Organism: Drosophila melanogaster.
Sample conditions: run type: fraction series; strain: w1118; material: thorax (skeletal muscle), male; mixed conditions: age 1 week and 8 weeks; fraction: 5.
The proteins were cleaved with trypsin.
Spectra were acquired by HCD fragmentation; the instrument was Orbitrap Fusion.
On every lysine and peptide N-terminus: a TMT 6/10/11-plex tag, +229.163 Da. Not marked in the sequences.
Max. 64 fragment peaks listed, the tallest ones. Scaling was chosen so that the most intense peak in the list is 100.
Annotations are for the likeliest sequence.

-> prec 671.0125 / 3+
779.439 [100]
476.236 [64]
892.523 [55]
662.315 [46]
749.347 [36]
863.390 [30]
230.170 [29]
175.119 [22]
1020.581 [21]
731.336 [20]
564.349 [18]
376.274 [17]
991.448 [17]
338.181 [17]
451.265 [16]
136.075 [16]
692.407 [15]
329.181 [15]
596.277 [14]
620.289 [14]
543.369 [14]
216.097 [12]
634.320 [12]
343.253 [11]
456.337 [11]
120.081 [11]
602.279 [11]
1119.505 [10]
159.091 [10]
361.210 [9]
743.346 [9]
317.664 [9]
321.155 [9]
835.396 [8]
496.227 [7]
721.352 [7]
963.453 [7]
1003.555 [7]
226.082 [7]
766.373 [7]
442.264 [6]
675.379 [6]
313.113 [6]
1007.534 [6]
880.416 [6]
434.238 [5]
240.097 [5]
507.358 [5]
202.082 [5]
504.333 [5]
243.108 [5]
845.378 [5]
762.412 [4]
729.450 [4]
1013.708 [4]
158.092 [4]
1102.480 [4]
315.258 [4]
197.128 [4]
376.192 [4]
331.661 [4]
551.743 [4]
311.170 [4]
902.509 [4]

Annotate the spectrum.
y1+ +R 175.119; y2+ +Y 338.181; y3+ +L 451.265; y4+ +L 564.349; y5+ +Q 692.407; y6+ +S 779.439; y7+ +I 892.523; y8+ +Q 1020.581; b1+ +M 361.210; b2+ +D 476.236; b3+ +W 662.315; b4+ +S 749.347; b5+ +N 863.390; b6+ +Q 991.448; b7+ +Q 1119.505; y1-NH3+ 158.092; y2-NH3+ 321.155; y3-NH3+ 434.238; y5-NH3+ 675.379; y6-NH3+ 762.412; y8-NH3+ 1003.555; b4-H2O+ 731.336; b5-H2O+ 845.378; b7-NH3+ 1102.480; a3+ 634.320; a4+ 721.352; a5+ 835.396; a6+ 963.453; int. SN 202.082; int. SQ 216.097; int. NQ 243.108; int. QIS-H2O 311.170; int. QIS 329.181; int. ISQL 442.264; imm. Y 136.075; imm. W 159.091; whole tag 230.170

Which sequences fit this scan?
MDWSNQQISQLLYR, firm, 99%

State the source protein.
Oskyddad, isoform A (osy, Q86P18), residues 523 to 536.